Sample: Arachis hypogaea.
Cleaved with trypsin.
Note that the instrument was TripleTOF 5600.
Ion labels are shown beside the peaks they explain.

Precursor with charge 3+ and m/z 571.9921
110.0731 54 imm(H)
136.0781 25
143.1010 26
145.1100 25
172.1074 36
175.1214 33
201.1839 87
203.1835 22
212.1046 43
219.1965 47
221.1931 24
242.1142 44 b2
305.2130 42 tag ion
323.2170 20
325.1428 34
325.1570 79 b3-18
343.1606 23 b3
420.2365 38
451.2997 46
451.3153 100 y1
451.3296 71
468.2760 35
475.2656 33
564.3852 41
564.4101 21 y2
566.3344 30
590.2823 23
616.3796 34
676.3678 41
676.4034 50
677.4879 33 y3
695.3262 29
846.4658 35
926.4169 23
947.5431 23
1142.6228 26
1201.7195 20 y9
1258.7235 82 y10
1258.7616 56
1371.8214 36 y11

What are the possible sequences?
[+42.0106]-AQTIGASGATHLIK[+304.2054], probability 99%

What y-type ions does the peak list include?
y1, y2, y3, y9, y10 and y11.

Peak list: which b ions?
b2 and b3.